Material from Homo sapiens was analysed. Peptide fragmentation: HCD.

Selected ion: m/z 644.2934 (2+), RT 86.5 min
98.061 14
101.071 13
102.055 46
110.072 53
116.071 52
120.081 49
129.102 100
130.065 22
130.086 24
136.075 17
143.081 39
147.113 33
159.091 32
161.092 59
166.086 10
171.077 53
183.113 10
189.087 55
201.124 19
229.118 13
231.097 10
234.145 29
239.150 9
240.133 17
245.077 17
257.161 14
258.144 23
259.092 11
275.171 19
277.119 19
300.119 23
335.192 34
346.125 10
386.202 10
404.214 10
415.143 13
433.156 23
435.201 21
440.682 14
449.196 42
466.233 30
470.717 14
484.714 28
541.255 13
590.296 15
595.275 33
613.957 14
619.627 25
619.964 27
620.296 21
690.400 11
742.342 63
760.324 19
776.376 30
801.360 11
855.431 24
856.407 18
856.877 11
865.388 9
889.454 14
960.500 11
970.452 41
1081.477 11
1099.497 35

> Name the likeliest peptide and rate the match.
* STEDLFEMTSK 99%

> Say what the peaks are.
102.06 [imm E], 120.08 [imm F], 129.10 [y1-H2O], 130.09 [y1-NH3], 147.11 [y1], 161.09 [a2], 171.08 [b2-H2O], 189.09 [b2], 201.12 [int. DL-CO], 229.12 [int. DL], 231.10 [int. TE], 234.15 [y2], 245.08 [int. ED], 277.12 [int. FE], 300.12 [b3-H2O], 335.19 [y3], 346.13 [int. TED], 415.14 [b4-H2O], 433.16 [b4], 466.23 [y4], 595.28 [y5], 742.34 [y6], 855.43 [y7], 970.45 [y8], 1081.48 [y9-H2O], 1099.50 [y9]

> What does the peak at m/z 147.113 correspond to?
m/z 147.113 is due to y1, that is, the last residue (K), charge 1+.

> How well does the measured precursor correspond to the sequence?
m/z (calc) = 644.2923; error = +1.7 ppm.

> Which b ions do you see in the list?
b2 and b4.

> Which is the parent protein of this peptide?
Protein THEMIS (THEMIS, Q8N1K5), residues 269 to 279.